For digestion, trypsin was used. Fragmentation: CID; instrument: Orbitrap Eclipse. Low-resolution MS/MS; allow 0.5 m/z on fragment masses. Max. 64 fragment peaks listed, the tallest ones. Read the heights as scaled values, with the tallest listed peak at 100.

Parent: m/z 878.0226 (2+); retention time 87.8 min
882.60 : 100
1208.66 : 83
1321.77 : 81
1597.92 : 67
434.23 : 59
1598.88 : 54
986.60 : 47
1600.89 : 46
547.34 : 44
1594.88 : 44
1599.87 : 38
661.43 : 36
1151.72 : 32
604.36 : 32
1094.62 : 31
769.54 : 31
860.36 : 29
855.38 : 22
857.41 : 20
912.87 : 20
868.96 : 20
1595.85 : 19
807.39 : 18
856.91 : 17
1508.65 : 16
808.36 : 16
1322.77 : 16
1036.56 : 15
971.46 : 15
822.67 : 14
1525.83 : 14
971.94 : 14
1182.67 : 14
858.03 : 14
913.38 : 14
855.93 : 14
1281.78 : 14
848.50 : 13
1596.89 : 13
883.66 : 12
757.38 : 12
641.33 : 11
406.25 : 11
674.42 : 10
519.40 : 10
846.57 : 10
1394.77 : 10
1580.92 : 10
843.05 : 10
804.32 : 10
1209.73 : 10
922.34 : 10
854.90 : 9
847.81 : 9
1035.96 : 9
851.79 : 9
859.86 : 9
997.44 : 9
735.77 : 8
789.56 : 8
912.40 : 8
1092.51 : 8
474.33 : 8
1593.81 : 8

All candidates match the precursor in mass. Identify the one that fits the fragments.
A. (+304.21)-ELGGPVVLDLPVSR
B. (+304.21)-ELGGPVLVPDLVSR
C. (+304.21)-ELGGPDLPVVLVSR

Answer: C
In terms of matched b and y ions, the counts are 12 for A, 14 for B and 17 for C.

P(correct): 0.99
Annotation:
  474.33 y4
  769.54 y7
  882.60 y8
  1094.62 y10
  1151.72 y11
  1208.66 y12
  1321.77 y13
  434.23 b1
  547.34 b2
  604.36 b3
  661.43 b4
  986.60 b7
  1182.67 b9
  1281.78 b10
  1394.77 b11
  1580.92 b13
  855.38 b6-H2O
  406.25 a1
  519.40 a2
  868.96 precursor-H2O²⁺
  883.66 y8 isotope
  1209.73 y12 isotope
  1322.77 y13 isotope